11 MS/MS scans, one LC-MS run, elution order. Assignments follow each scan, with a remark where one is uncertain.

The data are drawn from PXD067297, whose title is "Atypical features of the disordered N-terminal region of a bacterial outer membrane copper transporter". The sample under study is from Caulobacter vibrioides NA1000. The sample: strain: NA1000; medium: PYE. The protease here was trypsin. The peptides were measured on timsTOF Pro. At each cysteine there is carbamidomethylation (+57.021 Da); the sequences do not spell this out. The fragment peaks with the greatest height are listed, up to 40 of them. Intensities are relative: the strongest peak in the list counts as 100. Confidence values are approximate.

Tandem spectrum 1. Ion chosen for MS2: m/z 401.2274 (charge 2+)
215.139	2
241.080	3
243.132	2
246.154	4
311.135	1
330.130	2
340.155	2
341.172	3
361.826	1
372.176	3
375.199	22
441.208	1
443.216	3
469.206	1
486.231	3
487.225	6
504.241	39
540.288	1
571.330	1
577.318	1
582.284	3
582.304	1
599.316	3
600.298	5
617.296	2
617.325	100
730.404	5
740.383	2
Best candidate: AILEEAR [confident, 99%]
Error: +1.3 ppm; Taxon: Caulobacter vibrioides
Ions assigned: 246.15: y(2), 375.20: y(3), 504.24: y(4), 617.33: y(5), 730.40: y(6), 486.23: y(4)-H2O, 599.32: y(5)-H2O, 600.30: y(5)-NH3, 215.14: LE-CO internal, 243.13: LE internal, 330.13: EEA internal, 372.18: LEE internal, 443.22: LEEA internal

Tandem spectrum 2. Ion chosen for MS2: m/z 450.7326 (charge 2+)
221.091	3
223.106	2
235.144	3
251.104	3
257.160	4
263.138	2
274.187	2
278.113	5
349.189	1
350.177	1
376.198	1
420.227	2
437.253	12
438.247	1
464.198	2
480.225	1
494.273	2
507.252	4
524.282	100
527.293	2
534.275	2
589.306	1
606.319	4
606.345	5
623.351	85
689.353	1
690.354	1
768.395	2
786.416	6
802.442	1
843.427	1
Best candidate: GGYVSYVR [confident, 99%]
Error: +0.6 ppm; Taxon: Caulobacter vibrioides
Ions assigned: 274.19: y(2), 437.25: y(3), 524.28: y(4), 623.35: y(5), 786.42: y(6), 843.43: y(7), 278.11: b(3), 257.16: y(2)-NH3, 420.23: y(3)-NH3, 507.25: y(4)-NH3, 606.32: y(5)-NH3, 768.40: y(6)-H2O, 221.09: GY internal, 223.11: SY-CO internal, 235.14: YV-CO internal, 251.10: SY internal, 263.14: YV internal

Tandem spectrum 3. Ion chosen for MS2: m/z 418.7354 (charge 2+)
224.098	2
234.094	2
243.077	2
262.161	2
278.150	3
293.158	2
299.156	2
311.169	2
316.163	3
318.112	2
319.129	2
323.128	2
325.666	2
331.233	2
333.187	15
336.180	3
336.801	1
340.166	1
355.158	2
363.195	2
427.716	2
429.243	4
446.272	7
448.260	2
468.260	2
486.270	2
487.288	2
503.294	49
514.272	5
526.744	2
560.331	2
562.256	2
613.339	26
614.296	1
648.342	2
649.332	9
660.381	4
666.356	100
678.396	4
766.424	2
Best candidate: AVYGLGTR [confident, 99%]
Error: +1.2 ppm; Taxon: Caulobacter vibrioides
Ions assigned: 333.19: y(3), 446.27: y(4), 503.29: y(5), 666.36: y(6), 429.24: y(4)-NH3, 648.34: y(6)-H2O, 649.33: y(6)-NH3, 316.16: b(3)-H2O, 486.27: b(5)-H2O

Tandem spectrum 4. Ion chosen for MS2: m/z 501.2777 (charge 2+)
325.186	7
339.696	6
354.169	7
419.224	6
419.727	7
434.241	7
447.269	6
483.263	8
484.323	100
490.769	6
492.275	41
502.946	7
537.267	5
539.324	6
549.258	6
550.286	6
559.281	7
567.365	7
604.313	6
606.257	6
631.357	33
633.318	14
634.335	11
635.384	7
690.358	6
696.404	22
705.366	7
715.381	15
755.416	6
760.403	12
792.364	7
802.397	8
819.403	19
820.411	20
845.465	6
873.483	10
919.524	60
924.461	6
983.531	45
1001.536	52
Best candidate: QLEM(+15.99)PVIR [confident, 99%]
Error: +3.3 ppm; Taxon: Caulobacter vibrioides
Ions assigned: 484.32: y(4), 631.36: y(5), 760.40: y(6), 873.48: y(7), 567.37: y(5)-CH4SO, 696.40: y(6)-CH4SO, 354.17: b(3)-NH3, 492.28: precursor-H2O^2

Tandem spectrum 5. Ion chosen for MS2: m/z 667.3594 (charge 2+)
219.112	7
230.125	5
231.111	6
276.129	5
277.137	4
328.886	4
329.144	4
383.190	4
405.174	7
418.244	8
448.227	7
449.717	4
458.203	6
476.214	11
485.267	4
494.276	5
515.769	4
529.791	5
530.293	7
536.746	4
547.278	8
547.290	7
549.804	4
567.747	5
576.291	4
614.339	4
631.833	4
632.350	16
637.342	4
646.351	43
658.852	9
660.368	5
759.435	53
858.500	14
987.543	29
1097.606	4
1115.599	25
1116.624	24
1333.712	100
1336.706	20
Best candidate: AFGAEVIVEDRK [confident, 99%]
Error: +0.4 ppm; Taxon: Caulobacter vibrioides
Ions assigned: 418.24: y(3), 547.28: y(4), 646.35: y(5), 759.44: y(6), 858.50: y(7), 987.54: y(8), 494.28: y(8)^2, 529.79: y(9)^2, 1115.60: y(10), 631.83: y(11)^2, 219.11: b(2), 276.13: b(3), 476.21: b(5), 485.27: y(8)-H2O^2, 1097.61: y(10)-H2O, 458.20: b(5)-H2O, 658.85: precursor-NH3^2, 1333.71: precursor, 405.17: FGAE internal

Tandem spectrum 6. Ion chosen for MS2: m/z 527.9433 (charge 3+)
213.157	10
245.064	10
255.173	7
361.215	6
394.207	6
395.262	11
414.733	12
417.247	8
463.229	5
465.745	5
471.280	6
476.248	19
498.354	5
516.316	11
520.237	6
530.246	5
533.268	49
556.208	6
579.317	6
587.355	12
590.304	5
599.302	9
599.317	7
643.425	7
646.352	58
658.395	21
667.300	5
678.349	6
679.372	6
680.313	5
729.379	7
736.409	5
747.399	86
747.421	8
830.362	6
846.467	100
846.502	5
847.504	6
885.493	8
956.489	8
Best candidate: VVDAPESPEAAVLER [fairly confident, 90%]
Error: +2.2 ppm; Taxon: Caulobacter vibrioides
Ions assigned: 417.25: y(3), 516.32: y(4), 587.36: y(5), 658.40: y(6), 599.30: y(11)^2, 590.30: y(11)-H2O^2

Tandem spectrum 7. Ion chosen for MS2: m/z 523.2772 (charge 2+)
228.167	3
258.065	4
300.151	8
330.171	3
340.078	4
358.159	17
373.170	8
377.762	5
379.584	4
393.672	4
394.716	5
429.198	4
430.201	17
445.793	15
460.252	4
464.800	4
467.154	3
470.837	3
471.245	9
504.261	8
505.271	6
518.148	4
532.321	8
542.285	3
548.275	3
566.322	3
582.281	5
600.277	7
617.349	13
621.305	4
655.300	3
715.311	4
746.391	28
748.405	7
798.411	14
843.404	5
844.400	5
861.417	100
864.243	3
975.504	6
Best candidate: ALDELLEDK [confident, 99%]
Error: +5.7 ppm; Taxon: Caulobacter vibrioides
Ions assigned: 504.26: y(4), 617.35: y(5), 746.39: y(6), 861.42: y(7), 300.15: b(3), 429.20: b(4), 542.29: b(5), 373.17: y(3)-H2O, 843.40: y(7)-H2O, 844.40: y(7)-NH3, 358.16: LDE internal, 471.25: LDEL internal

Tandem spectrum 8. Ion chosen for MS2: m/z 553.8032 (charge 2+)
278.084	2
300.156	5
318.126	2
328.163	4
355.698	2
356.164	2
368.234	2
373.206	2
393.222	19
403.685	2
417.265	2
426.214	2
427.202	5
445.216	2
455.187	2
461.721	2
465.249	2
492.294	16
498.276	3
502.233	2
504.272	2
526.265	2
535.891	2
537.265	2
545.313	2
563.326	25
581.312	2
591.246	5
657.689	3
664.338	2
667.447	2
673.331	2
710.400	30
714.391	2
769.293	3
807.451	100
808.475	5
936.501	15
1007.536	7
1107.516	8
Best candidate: VAEPFAVFAR [confident, 99%]
Error: -0.2 ppm; Taxon: Caulobacter vibrioides
Ions assigned: 393.22: y(3), 492.29: y(4), 563.33: y(5), 710.40: y(6), 355.70: y(6)^2, 807.45: y(7), 936.50: y(8), 1007.54: y(9), 504.27: y(9)^2, 300.16: b(3), 714.39: b(7), 526.27: b(5)-H2O, 465.25: FAVF internal

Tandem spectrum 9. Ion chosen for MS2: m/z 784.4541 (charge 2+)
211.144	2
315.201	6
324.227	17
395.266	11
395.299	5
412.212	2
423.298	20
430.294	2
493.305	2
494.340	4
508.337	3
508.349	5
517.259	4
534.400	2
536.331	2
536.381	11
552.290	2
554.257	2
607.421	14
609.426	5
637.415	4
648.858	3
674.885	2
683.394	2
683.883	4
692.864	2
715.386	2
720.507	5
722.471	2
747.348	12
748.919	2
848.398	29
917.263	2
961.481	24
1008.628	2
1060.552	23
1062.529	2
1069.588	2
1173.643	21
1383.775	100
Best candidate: AIPILVLTTESDPAK [confident, 99%]
Error: +4.3 ppm; Taxon: Caulobacter vibrioides
Ions assigned: 315.20: y(3), 517.26: y(5), 747.35: y(7), 848.40: y(8), 961.48: y(9), 1060.55: y(10), 1173.64: y(11), 1383.78: y(13), 748.92: y(14)^2, 395.27: b(4), 508.35: b(5), 607.42: b(6), 720.51: b(7), 412.21: y(4)-H2O, 683.39: y(13)-H2O^2, 683.88: y(13)-NH3^2, 211.14: IP internal, 324.23: IPI internal, 423.30: PILV internal, 536.38: PILVL internal

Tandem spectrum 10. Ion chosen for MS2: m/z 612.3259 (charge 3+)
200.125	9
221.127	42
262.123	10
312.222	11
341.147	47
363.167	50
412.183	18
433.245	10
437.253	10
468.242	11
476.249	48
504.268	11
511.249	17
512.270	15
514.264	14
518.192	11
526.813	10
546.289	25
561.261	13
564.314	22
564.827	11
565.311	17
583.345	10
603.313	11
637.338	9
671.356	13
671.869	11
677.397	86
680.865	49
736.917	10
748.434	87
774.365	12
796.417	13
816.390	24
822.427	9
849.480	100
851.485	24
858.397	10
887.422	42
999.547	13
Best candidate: TFNIPAGDAVTALQAFAK [fairly confident, 90%]
Error: -3.6 ppm; Taxon: Caulobacter vibrioides
Ions assigned: 564.31: y(5), 677.40: y(6), 748.43: y(7), 849.48: y(8), 736.92: y(15)^2, 363.17: b(3), 476.25: b(4), 816.39: b(8), 887.42: b(9), 671.36: y(14)-H2O^2, 221.13: a(2), 341.15: PAGD internal, 412.18: PAGDA internal, 511.25: PAGDAV internal

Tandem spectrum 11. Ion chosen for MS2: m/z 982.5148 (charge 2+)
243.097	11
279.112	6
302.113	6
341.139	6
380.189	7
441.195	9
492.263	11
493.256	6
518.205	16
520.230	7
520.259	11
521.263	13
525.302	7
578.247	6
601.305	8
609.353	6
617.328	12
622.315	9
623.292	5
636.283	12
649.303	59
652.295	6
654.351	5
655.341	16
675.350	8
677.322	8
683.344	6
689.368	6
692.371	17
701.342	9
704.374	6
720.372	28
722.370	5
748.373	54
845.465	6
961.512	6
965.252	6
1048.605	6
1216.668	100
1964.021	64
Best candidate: AGFMLEVPASVVASYAPVR [tentative, 60%]
Ions assigned: 692.37: y(6), 1216.67: y(12), 520.26: b(5), 649.30: b(6), 748.37: b(7), 675.35: y(6)-NH3, 845.47: y(8)-NH3, 492.26: a(5), 720.37: a(7), 1964.02: precursor, 525.30: PASVVA internal